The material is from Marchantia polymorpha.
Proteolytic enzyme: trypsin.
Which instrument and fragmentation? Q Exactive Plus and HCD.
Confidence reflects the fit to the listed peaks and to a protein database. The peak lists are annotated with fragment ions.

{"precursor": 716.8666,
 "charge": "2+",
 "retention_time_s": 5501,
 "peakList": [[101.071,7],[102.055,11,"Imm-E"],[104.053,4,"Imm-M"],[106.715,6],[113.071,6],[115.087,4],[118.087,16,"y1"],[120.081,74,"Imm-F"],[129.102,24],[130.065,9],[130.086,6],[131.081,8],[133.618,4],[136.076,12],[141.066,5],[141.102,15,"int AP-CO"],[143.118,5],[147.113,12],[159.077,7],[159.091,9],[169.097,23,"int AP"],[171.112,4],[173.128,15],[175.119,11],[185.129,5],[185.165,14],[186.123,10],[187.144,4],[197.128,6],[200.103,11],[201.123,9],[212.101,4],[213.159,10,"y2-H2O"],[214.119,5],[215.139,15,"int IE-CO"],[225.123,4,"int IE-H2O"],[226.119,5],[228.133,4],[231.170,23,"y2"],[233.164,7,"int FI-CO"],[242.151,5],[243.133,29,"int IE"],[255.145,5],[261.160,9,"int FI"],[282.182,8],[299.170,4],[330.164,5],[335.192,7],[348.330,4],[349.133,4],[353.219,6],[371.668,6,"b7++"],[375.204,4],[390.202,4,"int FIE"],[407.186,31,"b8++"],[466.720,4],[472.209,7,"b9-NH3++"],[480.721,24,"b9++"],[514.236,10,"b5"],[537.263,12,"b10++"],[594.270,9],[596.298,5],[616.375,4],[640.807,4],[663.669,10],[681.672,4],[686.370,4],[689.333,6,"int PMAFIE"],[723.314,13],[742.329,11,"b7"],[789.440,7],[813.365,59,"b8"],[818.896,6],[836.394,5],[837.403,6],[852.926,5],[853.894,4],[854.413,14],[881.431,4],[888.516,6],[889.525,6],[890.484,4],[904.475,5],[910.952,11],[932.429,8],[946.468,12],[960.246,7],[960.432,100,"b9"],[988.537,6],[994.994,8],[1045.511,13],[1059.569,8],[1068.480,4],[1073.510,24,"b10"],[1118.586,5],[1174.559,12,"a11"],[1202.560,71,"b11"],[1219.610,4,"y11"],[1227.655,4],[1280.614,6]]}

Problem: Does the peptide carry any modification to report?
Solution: None to report.

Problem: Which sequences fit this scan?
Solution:
#1 RGDNAPMAFIELV	confident

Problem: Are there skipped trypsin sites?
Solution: Yes, 1; the enzyme did not cut after R1.

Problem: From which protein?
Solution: Large ribosomal subunit protein bL17c (AXG93_424s1000, A0A176WBI7), residues 257 to 269.

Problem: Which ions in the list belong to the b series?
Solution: b5, b7, b8, b9, b10 and b11.

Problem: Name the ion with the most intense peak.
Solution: The ion b9 accounts for m/z 960.432: the first 9 residues (RGDNAPMAF), charge 1+.